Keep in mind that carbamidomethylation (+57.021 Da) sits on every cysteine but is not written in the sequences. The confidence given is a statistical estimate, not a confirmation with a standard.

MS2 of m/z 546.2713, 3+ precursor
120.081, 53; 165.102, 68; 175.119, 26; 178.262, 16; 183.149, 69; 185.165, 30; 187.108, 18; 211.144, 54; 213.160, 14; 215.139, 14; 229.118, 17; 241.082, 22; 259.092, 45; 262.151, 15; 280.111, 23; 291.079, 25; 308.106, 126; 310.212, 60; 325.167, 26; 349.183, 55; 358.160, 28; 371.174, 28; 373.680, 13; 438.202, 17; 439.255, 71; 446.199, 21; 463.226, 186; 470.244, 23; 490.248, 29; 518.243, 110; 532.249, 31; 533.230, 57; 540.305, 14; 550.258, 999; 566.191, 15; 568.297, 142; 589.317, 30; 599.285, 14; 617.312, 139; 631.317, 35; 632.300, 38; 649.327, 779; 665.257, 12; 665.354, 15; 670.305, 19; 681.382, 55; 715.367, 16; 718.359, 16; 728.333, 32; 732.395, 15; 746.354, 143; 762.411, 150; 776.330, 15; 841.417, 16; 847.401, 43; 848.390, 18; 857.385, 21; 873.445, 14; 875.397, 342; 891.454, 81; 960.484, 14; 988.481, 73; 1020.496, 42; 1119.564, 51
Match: FCPIVEEIVSNSSR
Confidence in the match: confident
Lower-ranked matches: none
Calculated monoisotopic mass: 1635.7927 Da; Error: -0.4 ppm; Backbone bonds with an ion: 11 of 13; From protein: Condensin complex subunit 1 (YCS4, Q06156); Residues: 936-949; Protein's organism: Saccharomyces cerevisiae; Order taken from the database: F1-C2, P3-I4
Peak labels: 175.119 y1 +R | 262.151 y2 +S | 349.183 y3 +S | 463.226 y4 +N | 550.258 y5 +S | 649.327 y6 +V | 325.167 y6++ | 762.411 y7 +I | 891.454 y8 +E | 1020.496 y9 +E | 1119.564 y10 +V | 665.354 y12++ +PI | 308.106 b2 +FC | 518.243 b4 +PI | 617.312 b5 +V | 746.354 b6 +E | 875.397 b7 +E | 988.481 b8 +I | 446.199 y4-NH3 | 532.249 y5-H2O | 533.230 y5-NH3 | 631.317 y6-H2O | 632.300 y6-NH3 | 873.445 y8-H2O | 857.385 b7-H2O | 280.111 a2 | 490.248 a4 | 589.317 a5 | 718.359 a6 | 847.401 a7 | 960.484 a8 | 183.149 PI-CO internal | 185.165 IV-CO internal | 187.108 VS internal | 211.144 PI internal | 213.160 IV internal | 229.118 VE internal | 241.082 EE-H2O internal | 259.092 EE internal | 310.212 PIV internal | 358.160 VEE internal | 371.174 CPI internal | 439.255 PIVE internal | 470.244 CPIV internal | 568.297 PIVEE internal | 681.382 PIVEEI internal | 120.081 immonium F

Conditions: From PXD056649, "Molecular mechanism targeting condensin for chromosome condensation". Origin (species): Saccharomyces cerevisiae. Digestion protease: trypsin. The mass spectrometer was Orbitrap Fusion Lumos.